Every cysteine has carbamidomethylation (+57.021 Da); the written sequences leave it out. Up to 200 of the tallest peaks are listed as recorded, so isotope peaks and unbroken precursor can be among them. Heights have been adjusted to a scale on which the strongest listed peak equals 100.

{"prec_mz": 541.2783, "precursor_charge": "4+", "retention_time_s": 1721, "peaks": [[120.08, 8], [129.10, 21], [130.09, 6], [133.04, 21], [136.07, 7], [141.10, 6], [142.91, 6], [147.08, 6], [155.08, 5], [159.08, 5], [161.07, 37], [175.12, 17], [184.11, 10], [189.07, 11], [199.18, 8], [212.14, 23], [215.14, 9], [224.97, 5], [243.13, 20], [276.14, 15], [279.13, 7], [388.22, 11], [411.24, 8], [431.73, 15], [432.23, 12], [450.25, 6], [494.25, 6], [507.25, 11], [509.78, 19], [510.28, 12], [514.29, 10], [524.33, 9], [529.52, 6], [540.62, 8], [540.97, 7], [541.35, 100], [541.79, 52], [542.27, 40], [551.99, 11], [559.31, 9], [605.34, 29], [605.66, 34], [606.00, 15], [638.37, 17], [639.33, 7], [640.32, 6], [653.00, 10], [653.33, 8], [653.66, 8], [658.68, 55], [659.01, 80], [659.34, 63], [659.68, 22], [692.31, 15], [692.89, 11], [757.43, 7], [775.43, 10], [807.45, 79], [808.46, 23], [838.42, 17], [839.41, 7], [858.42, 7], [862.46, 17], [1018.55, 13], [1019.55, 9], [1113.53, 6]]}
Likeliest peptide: GMCCLRPGIVGVSHNIHVR
Estimated confidence: very strong, 99%
Mods: only the fixed ones; Molecular formula: C90H152N32O24S3; Matched intensity: 49%; Stretches of unproven order: G1-M2, P7-I9, G11-V12, H17-V18
Ions assigned: imm C(cam) = 133.04 | PG internal = 155.08 | a2 = 161.07 | y1 = 175.12 | b2 = 189.07 | y6++ = 388.22 | y3 = 411.24 | y7++ = 431.73 | y7++ M+1 = 432.23 | y9++ = 509.78 | y9++ M+1 = 510.28 | y14+++ = 514.29 | y4 = 524.33 | y15+++ = 551.99 | y10++ = 559.31 | y16+++ = 605.34 | y16+++ M+1 = 605.66 | y16+++ M+2 = 606.00 | y5 = 638.37 | y17+++ = 658.68 | y17+++ M+1 = 659.01 | y17+++ M+2 = 659.34 | y17+++ M+3 = 659.68 | y13++ = 692.89 | y6 = 775.43 | y7 = 862.46 | y9 = 1018.55 | y9 M+1 = 1019.55

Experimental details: The digestion used trypsin. Run on Orbitrap Exploris 480, fragmented with HCD.